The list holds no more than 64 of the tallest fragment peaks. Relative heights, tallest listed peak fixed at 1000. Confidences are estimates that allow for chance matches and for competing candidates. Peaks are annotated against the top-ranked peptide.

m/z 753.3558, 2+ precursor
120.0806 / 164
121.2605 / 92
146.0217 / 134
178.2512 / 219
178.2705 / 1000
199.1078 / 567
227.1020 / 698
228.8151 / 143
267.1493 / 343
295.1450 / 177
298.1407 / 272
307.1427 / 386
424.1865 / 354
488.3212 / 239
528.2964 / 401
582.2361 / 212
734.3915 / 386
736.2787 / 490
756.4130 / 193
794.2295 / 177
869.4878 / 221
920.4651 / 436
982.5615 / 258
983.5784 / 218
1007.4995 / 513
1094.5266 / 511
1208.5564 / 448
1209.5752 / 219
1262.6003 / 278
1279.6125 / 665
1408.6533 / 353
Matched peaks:
488.3212,y4
734.3915,y6
920.4651,y7
1007.4995,y8
1094.5266,y9
1208.5564,y10
1279.6125,y11
1408.6533,y12
227.1020,b2
298.1407,b3
1262.6003,y11-NH3
199.1078,a2
Interpretation: PEANSSWMDTVIR [very high]
PTMs: none | Elemental formula: C64H100N18O22S | Backbone bonds with an ion: 8 of 12 | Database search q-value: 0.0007 | Observed mass: 1504.697 Da | Peptide ends: one end was not made by the enzyme | Order not fixed by the main ion series: M8-D9, T10-R13

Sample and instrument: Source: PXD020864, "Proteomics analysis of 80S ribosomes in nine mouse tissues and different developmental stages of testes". Species: Mus musculus. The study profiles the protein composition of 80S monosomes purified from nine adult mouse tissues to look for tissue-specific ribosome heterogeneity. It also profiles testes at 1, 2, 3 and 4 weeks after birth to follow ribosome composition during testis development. Sample conditions: material: kidney; time: adult; extract: 80S ribosome (monosome) proteins. The peptides come from proteins digested with trypsin. Setup: Orbitrap Fusion Lumos, HCD.